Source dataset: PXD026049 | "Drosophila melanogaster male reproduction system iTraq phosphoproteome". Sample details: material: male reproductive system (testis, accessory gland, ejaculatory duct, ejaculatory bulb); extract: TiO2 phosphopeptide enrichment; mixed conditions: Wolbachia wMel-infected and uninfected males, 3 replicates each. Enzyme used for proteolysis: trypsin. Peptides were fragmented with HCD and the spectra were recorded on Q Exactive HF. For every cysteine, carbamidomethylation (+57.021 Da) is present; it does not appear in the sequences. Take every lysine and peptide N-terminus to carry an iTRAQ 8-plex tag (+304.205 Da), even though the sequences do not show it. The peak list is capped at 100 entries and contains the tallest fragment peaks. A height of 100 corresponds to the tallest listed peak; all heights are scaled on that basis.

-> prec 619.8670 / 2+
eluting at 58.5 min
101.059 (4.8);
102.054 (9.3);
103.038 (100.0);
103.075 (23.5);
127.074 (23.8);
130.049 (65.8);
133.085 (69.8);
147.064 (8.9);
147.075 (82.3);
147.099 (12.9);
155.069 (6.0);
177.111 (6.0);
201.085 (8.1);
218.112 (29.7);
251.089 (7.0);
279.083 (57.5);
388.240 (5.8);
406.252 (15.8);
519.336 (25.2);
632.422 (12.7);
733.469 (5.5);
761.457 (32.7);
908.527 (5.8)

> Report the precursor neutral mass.
The expression (m/z − 1.00728) × 2 evaluates to 1237.719 Da.

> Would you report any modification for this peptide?
No, there is none to report.

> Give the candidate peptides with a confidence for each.
TLIEFIAQ
Conf.: 99%
Other candidates: -

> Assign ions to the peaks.
imm(E) 102.054
y1-NH3 130.049
y1 147.075
y2-NH3 201.085
y2 218.112
b1 406.252
b2 519.336
b3 632.422
a4 733.469
b4 761.457
b5 908.527

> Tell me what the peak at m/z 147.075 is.
The annotation at m/z 147.075 is y1, which stands for the last residue (Q), charge 1+.

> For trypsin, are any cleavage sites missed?
No, none.

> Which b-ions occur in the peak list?
b1, b2, b3, b4 and b5.